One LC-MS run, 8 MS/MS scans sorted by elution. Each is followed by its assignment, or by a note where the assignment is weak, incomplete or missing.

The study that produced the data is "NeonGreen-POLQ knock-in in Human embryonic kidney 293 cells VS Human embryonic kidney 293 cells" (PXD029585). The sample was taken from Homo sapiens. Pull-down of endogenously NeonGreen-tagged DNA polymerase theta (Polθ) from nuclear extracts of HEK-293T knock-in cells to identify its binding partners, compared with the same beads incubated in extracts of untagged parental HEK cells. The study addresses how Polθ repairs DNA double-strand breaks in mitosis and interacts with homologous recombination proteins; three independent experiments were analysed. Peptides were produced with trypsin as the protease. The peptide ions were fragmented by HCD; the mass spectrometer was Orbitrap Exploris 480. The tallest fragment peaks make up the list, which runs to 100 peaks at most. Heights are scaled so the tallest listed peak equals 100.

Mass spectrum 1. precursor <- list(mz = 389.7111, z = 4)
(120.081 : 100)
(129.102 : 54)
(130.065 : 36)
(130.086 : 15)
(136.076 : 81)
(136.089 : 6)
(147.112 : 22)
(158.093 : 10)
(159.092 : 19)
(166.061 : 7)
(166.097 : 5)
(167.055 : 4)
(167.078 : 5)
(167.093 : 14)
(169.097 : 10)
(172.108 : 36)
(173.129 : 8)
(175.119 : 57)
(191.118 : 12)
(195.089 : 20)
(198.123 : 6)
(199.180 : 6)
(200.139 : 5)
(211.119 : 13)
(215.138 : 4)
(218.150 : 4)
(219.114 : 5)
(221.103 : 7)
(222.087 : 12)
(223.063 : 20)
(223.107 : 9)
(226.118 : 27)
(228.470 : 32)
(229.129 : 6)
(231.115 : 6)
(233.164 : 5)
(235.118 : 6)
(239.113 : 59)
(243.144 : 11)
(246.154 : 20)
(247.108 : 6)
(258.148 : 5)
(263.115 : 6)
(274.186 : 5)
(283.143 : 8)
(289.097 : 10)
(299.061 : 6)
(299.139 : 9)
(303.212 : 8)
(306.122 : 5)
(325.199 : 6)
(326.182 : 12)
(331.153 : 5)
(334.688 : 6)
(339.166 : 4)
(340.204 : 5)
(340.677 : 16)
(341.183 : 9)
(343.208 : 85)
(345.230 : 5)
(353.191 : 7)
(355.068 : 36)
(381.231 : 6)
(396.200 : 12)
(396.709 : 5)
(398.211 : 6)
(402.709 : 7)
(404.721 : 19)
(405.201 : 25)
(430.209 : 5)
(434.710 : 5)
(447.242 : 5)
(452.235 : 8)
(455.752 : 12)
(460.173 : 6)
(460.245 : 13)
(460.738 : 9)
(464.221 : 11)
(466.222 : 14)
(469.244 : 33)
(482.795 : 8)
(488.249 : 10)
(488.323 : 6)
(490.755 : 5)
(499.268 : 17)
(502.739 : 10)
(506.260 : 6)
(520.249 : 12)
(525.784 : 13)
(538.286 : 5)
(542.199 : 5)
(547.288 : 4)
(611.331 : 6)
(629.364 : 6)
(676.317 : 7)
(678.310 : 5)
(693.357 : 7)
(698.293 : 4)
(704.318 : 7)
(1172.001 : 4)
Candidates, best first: no reliable match
Precursor neutral mass: 1554.815 Da

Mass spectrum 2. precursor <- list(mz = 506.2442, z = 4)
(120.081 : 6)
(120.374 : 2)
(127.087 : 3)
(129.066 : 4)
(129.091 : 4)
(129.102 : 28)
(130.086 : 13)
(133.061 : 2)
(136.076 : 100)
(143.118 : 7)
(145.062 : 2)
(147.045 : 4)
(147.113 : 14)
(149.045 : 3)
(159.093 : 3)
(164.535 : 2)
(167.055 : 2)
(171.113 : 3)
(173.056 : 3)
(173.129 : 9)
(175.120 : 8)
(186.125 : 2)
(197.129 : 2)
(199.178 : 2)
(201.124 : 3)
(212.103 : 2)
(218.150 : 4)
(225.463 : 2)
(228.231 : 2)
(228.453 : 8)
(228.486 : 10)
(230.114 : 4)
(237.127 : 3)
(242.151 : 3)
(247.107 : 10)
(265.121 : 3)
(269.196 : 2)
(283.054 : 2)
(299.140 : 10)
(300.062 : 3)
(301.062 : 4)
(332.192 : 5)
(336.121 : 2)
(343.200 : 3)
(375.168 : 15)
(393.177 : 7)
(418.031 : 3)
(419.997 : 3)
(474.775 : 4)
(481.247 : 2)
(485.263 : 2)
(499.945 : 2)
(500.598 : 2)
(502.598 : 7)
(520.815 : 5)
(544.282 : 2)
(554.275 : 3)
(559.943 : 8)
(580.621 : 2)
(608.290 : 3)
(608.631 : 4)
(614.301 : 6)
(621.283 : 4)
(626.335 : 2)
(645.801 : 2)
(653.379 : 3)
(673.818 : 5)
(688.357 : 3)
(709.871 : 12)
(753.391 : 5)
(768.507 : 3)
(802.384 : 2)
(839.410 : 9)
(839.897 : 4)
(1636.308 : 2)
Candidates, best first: no confident match
Precursor neutral mass: 2020.948 Da

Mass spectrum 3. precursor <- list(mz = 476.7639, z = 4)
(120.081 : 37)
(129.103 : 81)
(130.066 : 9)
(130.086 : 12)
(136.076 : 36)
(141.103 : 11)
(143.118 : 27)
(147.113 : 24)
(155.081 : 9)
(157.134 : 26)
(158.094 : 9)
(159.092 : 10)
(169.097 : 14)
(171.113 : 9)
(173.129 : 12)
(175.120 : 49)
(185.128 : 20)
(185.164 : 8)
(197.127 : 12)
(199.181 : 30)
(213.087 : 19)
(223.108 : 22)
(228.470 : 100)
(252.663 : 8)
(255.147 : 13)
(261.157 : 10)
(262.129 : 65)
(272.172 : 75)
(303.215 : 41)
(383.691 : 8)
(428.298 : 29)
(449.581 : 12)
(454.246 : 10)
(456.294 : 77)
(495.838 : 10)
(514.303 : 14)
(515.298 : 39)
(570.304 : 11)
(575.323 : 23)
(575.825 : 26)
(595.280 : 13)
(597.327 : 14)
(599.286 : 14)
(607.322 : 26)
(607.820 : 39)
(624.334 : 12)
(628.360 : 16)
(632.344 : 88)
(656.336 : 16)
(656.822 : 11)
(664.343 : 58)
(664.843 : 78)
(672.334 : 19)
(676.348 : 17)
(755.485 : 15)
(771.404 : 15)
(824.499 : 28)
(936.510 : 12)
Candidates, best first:
1. RSVLPPDGNGSPVLPDKR	good, 90%
Elemental formula: C82H138N26O26
Monoisotopic mass: 1903.0276 Da
Precursor error: -0.6 ppm
Species: Homo sapiens
Precursor neutral mass: 1903.026 Da
Residues whose order the peaks leave open: R1-L4, P6-D7, G8-S11, P12-L14, P15-D16
Peak annotations: y1 at 175.12 | y2 at 303.22 | y4 at 515.30 | y7 at 824.50 | y11++ at 570.30 | y13++ at 676.35 | b4 at 456.29 | y1-NH3 at 158.09 | a4 at 428.30

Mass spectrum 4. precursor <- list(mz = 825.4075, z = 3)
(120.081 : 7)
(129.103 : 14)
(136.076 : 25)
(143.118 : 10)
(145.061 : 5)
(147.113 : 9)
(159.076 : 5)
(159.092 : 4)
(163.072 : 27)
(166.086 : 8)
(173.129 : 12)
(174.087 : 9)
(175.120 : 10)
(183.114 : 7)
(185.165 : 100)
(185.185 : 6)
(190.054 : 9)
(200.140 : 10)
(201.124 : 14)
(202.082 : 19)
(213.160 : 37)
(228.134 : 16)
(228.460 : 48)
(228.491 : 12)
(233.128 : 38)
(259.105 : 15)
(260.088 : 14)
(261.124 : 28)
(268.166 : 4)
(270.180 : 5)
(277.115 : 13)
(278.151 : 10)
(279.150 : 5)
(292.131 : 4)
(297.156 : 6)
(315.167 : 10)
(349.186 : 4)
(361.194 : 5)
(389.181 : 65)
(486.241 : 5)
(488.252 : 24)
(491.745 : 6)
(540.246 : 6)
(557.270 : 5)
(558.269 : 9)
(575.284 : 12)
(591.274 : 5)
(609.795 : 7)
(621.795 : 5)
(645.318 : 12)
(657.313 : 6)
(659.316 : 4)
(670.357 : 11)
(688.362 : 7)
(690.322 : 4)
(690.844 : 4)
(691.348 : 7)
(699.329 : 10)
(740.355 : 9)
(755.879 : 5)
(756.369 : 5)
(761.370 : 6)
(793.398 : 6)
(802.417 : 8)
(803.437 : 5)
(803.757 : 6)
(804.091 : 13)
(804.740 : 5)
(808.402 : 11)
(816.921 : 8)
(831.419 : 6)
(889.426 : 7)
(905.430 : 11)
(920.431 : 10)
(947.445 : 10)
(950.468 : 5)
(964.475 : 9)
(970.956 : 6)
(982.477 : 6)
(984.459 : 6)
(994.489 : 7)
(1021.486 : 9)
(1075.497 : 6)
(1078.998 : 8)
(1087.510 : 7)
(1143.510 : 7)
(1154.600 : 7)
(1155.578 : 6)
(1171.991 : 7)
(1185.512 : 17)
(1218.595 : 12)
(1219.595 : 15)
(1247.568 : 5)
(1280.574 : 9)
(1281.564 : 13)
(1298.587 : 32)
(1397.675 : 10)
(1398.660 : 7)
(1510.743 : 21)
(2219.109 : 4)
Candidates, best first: unidentified
Precursor neutral mass: 2473.201 Da

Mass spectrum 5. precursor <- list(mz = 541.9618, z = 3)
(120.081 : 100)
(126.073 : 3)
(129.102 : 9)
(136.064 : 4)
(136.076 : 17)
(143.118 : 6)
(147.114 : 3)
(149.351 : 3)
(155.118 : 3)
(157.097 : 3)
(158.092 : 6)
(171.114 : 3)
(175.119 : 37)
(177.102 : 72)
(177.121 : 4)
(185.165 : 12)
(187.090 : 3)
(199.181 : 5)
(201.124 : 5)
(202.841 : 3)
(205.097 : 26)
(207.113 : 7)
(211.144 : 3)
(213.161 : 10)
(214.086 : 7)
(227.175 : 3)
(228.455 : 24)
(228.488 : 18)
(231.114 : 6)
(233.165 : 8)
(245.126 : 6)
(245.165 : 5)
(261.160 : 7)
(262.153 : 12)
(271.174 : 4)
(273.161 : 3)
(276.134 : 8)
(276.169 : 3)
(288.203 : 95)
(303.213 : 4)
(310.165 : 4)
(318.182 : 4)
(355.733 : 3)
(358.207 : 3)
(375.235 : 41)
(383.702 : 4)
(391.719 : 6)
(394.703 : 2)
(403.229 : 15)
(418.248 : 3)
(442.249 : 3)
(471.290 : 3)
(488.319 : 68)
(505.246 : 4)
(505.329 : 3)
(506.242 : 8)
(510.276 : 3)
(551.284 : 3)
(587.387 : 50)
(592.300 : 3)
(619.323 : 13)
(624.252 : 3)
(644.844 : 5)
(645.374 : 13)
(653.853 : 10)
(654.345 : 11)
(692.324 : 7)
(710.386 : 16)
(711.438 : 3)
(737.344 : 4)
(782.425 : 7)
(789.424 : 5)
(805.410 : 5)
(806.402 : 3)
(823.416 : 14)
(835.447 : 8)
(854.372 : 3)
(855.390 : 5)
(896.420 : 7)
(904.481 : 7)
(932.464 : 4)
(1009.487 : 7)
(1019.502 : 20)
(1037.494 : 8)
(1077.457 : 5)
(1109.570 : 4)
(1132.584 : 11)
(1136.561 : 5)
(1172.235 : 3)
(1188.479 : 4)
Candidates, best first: no reliable match
Precursor neutral mass: 1622.864 Da

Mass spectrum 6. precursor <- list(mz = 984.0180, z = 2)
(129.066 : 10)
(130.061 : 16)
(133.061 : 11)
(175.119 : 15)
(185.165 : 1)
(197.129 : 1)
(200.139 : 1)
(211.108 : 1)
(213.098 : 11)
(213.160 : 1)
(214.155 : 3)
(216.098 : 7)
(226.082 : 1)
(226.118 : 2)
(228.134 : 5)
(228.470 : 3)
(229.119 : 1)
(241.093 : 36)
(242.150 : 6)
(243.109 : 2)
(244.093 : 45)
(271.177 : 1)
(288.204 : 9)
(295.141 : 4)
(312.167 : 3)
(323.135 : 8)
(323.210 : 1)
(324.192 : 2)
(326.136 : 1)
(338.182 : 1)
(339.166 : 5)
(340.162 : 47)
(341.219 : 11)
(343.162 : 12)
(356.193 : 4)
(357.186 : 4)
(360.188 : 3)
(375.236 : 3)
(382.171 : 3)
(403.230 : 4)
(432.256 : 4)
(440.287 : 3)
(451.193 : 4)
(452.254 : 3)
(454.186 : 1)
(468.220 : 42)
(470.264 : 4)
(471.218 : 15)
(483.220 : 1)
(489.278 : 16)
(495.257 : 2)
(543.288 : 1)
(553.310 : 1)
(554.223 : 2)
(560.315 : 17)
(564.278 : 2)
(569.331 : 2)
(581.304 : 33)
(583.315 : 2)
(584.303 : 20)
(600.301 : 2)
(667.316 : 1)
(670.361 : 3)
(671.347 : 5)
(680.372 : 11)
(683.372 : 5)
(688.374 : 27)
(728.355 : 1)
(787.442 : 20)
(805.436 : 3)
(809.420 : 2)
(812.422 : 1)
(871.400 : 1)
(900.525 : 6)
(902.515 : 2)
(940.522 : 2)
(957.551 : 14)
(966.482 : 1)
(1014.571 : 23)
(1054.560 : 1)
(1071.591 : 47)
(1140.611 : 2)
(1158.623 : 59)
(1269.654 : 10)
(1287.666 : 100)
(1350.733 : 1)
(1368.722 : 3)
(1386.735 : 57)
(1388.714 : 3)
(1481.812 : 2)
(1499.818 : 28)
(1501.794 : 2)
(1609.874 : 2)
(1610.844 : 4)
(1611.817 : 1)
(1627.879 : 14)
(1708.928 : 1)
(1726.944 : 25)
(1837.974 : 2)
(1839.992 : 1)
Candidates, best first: unknown
Precursor neutral mass: 1966.021 Da

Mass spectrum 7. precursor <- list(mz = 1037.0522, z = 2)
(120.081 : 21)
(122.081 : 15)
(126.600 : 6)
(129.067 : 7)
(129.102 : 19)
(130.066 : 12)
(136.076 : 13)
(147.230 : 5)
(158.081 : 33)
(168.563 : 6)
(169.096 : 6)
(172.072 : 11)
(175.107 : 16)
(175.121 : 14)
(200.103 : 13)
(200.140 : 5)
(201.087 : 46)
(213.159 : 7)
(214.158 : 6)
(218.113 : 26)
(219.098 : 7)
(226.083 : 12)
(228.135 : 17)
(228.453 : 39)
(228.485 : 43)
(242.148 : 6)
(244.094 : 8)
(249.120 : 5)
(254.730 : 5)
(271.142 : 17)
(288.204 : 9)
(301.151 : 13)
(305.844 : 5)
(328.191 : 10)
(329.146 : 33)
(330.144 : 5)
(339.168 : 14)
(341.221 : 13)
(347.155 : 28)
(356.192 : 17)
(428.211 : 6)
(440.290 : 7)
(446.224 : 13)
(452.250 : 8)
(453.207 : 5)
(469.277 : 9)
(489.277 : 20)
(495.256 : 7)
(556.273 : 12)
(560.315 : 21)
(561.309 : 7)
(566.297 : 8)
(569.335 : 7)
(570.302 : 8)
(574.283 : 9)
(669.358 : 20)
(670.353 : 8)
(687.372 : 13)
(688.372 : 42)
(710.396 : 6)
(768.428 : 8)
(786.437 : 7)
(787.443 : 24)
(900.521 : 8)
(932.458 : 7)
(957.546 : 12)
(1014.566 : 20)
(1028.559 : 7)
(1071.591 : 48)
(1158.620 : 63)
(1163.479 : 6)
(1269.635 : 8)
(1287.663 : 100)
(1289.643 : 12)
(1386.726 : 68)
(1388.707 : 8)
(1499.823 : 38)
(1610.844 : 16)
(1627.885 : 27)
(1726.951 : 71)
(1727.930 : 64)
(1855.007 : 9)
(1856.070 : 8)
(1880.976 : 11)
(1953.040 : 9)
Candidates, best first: unassigned
Precursor neutral mass: 2072.090 Da

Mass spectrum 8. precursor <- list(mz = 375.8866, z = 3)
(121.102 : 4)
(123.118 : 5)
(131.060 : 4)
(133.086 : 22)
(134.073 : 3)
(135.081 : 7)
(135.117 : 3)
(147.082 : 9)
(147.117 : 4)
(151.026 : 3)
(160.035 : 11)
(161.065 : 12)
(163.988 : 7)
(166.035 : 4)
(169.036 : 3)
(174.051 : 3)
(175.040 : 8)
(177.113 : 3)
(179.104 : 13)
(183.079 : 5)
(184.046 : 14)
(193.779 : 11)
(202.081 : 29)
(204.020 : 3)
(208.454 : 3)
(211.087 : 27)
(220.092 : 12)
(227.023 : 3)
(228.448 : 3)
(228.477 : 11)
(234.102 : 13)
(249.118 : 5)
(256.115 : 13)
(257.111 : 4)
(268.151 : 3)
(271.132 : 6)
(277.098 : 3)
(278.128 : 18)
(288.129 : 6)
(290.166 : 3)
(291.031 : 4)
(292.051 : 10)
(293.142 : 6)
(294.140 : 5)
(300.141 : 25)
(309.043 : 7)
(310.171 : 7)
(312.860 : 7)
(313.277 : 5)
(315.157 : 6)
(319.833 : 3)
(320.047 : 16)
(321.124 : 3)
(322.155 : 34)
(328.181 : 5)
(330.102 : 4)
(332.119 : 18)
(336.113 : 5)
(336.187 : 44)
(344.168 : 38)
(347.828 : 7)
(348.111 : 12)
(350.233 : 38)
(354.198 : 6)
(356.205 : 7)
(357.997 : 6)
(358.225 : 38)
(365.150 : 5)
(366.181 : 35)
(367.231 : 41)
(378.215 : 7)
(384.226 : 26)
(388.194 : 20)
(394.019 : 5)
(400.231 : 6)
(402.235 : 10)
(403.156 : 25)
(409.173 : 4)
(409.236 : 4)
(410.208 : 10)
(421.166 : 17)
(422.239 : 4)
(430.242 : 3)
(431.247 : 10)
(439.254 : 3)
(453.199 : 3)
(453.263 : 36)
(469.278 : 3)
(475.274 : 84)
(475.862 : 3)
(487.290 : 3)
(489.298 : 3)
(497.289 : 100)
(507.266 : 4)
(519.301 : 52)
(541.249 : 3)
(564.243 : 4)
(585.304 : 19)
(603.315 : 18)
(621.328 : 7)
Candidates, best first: unidentified
Precursor neutral mass: 1124.638 Da